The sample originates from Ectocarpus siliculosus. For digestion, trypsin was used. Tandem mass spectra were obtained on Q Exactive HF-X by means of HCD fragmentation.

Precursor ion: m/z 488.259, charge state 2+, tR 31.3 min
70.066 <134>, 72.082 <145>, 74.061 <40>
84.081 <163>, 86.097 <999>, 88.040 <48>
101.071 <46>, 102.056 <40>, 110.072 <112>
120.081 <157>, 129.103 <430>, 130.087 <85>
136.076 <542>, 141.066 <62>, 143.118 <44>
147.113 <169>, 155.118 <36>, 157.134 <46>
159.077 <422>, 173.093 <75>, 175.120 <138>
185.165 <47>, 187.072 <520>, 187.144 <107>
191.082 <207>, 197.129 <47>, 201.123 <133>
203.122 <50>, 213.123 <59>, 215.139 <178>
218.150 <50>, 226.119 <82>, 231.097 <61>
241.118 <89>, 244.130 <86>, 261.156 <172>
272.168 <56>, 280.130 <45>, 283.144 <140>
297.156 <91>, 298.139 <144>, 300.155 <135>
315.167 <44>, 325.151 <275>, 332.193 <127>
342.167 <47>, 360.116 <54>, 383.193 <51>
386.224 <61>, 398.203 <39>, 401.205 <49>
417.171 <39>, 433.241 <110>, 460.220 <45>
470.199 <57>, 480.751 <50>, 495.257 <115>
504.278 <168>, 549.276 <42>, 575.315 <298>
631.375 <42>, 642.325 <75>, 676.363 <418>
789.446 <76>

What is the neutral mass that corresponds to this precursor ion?
M = (m/z − 1.00728) × 2 = 974.503 Da.

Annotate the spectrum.
y1	147.113
y2	261.156
y3	332.193
y4	433.241
y5	504.278
y6	575.315
y7	676.363
y8	789.446
b2	187.072
b3	300.155
b4	401.205
y1-H2O	129.103
y1-NH3	130.087
y2-NH3	244.130
y3-NH3	315.167
y8-H2O^2+	386.224
b4-H2O	383.193
a1	88.040
a2	159.077
int(TA)	173.093
int(LT-CO)	187.144
int(LT-H2O)	197.129
int(LT)	215.139
imm(T)	74.061
imm(K-NH3)	84.081
imm(L/I)	86.097

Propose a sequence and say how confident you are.
1) DALTAATANK, probability 99%

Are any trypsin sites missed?
The peptide contains none.

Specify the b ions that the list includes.
b2, b3 and b4.